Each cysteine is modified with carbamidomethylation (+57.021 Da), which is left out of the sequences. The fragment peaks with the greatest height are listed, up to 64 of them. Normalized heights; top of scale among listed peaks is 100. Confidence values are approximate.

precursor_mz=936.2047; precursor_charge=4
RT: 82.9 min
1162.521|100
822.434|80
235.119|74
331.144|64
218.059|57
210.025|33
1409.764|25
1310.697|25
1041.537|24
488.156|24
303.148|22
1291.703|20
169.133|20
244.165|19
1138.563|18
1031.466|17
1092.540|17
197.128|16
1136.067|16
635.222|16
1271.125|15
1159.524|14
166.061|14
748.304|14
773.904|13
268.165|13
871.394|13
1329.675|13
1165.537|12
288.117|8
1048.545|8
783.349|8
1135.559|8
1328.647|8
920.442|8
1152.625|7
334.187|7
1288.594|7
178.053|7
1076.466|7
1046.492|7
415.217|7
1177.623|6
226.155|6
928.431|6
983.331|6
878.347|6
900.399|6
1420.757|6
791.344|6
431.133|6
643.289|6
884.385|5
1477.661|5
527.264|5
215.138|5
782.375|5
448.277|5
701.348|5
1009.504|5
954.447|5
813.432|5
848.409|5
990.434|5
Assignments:
m/z 244.165: y2 +PK
m/z 1291.703: y11
m/z 1420.757: y12 +E
m/z 1041.537: y17 2+
m/z 1135.559: y19 2+ +ST
m/z 1271.125: y22 2+ +GTL
m/z 1328.647: y23 2+ +D
m/z 218.059: b2 +CG
m/z 331.144: b3 +I
m/z 527.264: b5 +PV
m/z 226.155: y2-H2O
m/z 1177.623: y10-NH3
m/z 303.148: a3
m/z 268.165: GIP internal
m/z 643.289: PVASQC internal
m/z 1136.067: y19 2+ iso1
Ranking:
1. CGIPVASQCIDGTLSTPECFKEPGKMEYTLKPK - 90%
PTMs: only the fixed ones | Formula: C162H261N41O52S4 | Matched intensity: 29% | Bond coverage: 10 of 32 | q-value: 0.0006 | Source protein: Beta-2-glycoprotein 1 (LOC106585643, A0A1S3PIP9) | Species: Salmo salar | Residues whose order the peaks leave open: C1-G2, P4-V5, A6-I10, G12-L14, S15-T16, P17-K21, P23-K31, P32-K33

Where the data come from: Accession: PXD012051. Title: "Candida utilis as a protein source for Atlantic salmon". Sample organism: Salmo salar. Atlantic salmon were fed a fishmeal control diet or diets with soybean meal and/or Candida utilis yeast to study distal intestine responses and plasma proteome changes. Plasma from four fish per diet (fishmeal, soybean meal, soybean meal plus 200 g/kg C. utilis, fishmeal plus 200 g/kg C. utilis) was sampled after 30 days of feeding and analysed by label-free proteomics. Digestion was done with trypsin. Note that the instrument was Q Exactive.